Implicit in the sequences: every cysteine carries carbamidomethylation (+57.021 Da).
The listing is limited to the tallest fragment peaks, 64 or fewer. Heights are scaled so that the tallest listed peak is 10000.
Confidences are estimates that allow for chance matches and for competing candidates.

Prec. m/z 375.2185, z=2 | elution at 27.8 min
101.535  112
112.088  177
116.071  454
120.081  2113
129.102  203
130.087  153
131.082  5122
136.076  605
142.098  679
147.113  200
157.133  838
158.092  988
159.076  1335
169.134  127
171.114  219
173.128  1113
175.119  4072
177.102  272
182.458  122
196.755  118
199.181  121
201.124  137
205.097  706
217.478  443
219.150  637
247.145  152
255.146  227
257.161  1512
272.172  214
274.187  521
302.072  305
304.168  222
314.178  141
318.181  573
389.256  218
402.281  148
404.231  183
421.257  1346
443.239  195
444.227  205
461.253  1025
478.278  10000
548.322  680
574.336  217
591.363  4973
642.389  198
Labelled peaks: 175.119 -> y1+; 274.187 -> y2+; 421.257 -> y3+; 478.278 -> y4+; 591.363 -> y5+; 159.076 -> b2+; 158.092 -> y1-NH3+; 257.161 -> y2-NH3+; 404.231 -> y3-NH3+; 461.253 -> y4-NH3+; 574.336 -> y5-NH3+; 131.082 -> a2+; 171.114 -> int. IG; 177.102 -> int. GF-CO; 205.097 -> int. GF; 219.150 -> int. FV-CO; 247.145 -> int. FV; 304.168 -> int. GFV; 318.181 -> int. IGF; 112.088 -> imm. R-NH3; 120.081 -> imm. F
Top hit: SAIGFVR
How sure: 99%
Close rivals: n/a
Formula: C34H56N10O9 | Error: -1.0 ppm | Organism: Mus musculus | Neutral mass: 748.422 Da | Order taken from the database: S1-A2

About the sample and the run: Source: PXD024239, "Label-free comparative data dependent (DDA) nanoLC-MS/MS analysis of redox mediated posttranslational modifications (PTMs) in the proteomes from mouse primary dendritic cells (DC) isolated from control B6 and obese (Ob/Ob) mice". Sample organism: Mus musculus. Proteins were digested with trypsin. Spectrometer: Q Exactive HF.